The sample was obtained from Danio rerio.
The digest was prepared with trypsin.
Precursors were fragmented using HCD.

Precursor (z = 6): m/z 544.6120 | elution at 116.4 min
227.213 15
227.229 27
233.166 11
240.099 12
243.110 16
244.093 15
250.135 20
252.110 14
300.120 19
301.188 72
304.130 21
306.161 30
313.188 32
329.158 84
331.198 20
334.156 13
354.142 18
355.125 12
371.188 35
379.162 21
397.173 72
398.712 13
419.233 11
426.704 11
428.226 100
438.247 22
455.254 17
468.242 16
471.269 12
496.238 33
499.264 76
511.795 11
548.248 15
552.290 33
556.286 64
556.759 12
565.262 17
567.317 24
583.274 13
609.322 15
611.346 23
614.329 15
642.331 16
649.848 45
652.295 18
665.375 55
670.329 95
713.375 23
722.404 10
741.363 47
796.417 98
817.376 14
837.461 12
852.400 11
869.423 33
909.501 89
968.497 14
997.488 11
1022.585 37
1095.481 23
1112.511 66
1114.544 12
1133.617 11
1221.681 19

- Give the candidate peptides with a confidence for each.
  RGDVAGNAQQDPPSDVSSFIAQIIMLNHPGK (high, 99%)

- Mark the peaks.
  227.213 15 ?
227.229 27 ?
233.166 11 ?
240.099 12 ?
243.110 16 int(AGN)
244.093 15 int(QD)
250.135 20 b_5^2
252.110 14 int(NH)
300.120 19 int(PSD)
301.188 72 y_3
304.130 21 ?
306.161 30 ?
313.188 32 int(IAQ)
329.158 84 b_3
331.198 20 ?
334.156 13 ?
354.142 18 ?
355.125 12 ?
371.188 35 b_8^2
379.162 21 ?
397.173 72 int(DPPS)
398.712 13 y_7^2
419.233 11 int(SFIA)
426.704 11 b_9-NH3^2
428.226 100 b_4
438.247 22 y_4
455.254 17 y_8^2
468.242 16 ?
471.269 12 a_5
496.238 33 int(MLNH)
499.264 76 b_5
511.795 11 y_9^2
548.248 15 b_11-NH3^2
552.290 33 y_5
556.286 64 b_6
556.759 12 b_11^2
565.262 17 ?
567.317 24 y_10-NH3^2
583.274 13 int(PPSDVS)
609.322 15 ?
611.346 23 y_11^2
614.329 15 ?
642.331 16 a_7
649.848 45 ?
652.295 18 ?
665.375 55 y_6
670.329 95 b_7
713.375 23 a_8
722.404 10 ?
741.363 47 b_8
796.417 98 y_7
817.376 14 ?
837.461 12 ?
852.400 11 b_9-NH3
869.423 33 b_9
909.501 89 y_8
968.497 14 ?
997.488 11 b_10
1022.585 37 y_9
1095.481 23 b_11-NH3
1112.511 66 b_11
1114.544 12 ?
1133.617 11 y_10-NH3
1221.681 19 y_11

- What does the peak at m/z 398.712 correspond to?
  The ion y_7^2 gives the peak at m/z 398.712; it corresponds to the last 7 residues (MLNHPGK), charge 2+.

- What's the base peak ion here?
  m/z 428.226 is identified as b_4, representing the first 4 residues (RGDV), charge 1+.